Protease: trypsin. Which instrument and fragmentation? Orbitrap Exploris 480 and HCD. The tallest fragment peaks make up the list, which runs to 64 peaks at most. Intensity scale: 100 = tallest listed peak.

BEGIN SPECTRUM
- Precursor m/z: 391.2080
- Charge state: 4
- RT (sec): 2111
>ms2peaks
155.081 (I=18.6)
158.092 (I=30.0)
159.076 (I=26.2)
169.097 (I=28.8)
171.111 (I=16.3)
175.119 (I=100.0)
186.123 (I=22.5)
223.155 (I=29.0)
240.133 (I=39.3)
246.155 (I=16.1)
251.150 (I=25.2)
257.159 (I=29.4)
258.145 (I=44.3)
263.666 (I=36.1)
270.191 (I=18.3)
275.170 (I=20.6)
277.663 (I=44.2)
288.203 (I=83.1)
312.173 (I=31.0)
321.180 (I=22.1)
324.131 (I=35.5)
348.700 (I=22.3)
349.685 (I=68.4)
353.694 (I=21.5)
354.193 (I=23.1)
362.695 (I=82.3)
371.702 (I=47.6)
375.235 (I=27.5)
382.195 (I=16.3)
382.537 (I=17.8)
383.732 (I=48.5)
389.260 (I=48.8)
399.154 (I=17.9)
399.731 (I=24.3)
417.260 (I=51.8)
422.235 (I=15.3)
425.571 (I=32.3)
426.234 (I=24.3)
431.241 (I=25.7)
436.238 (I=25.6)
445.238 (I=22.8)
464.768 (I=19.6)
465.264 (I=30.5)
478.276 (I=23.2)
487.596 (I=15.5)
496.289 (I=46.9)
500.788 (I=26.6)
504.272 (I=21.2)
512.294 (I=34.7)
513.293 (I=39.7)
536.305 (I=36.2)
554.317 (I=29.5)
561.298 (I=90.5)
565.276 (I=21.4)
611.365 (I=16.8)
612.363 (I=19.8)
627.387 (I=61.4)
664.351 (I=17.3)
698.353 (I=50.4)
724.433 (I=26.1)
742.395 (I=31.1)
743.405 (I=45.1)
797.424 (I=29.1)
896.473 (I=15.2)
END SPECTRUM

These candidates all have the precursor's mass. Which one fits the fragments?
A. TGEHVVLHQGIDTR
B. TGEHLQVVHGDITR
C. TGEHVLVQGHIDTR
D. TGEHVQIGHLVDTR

B.

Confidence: 99%
Assigned peaks: 158.09 (y1-NH3), 159.08 (b2), 175.12 (y1), 186.12 (y3-H2O++), 324.13 (internal GEH), 349.69 (y6++), 425.57 (y11+++), 478.28 (internal HLQV), 487.60 (y13+++), 504.27 (y4), 561.30 (y5), 698.35 (y6), 797.42 (y7)